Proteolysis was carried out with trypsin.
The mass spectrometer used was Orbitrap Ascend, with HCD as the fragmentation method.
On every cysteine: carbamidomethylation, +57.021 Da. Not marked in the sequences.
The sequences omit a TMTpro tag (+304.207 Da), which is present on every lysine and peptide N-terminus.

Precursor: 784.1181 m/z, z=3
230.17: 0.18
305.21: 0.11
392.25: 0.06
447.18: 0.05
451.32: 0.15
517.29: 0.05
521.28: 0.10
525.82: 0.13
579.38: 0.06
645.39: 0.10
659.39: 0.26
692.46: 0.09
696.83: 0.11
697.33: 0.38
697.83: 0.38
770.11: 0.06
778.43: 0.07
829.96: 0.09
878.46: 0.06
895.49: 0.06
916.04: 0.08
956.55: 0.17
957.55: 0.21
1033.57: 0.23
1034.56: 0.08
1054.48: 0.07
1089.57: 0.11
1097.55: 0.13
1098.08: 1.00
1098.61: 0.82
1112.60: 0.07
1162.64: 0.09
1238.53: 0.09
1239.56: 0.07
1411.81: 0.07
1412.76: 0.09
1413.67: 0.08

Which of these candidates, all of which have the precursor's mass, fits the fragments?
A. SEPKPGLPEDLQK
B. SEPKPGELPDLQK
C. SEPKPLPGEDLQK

The answer is A. Per candidate, the matched b and y ions number 9 for A, 7 for B and 7 for C.

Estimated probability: 90%
Explained peaks:
* 305.21 = tag ion
* 392.25 = b1
* 451.32 = y1
* 517.29 = y6^2
* 521.28 = b2
* 525.82 = b4^2
* 579.38 = y2
* 659.39 = b7^2
* 692.46 = y3
* 829.96 = b10^2
* 1033.57 = y6